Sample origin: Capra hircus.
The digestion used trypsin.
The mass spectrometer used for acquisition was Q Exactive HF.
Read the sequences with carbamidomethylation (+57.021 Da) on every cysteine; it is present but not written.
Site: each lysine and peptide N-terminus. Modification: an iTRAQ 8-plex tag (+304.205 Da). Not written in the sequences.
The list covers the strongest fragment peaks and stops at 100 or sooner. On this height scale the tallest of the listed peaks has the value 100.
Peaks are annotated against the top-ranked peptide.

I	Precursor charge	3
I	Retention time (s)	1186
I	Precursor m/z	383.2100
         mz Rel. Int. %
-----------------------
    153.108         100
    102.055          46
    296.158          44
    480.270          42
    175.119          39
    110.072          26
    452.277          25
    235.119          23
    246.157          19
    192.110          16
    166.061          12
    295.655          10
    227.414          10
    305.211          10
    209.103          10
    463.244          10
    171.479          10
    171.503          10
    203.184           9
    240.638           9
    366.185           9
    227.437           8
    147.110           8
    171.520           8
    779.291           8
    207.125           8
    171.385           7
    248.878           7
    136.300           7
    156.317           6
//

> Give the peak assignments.
y(1) = 175.119, y(2) = 246.157, y(3)^2 = 192.110, y(4) = 480.270, y(4)^2 = 240.638, b(1) = 452.277, y(3)-17 = 366.185, y(4)-17 = 463.244, y(5)-18^2 = 296.158, PH-28 internal = 207.125, HA internal = 209.103, PH internal = 235.119, immonium E = 102.055, immonium H = 110.072, intact tag = 305.211

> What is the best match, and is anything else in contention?
1. FSEPHAR (confidence 98%)

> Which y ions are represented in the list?
y1, y2, y3 and y4.

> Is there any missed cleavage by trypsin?
Count: 0.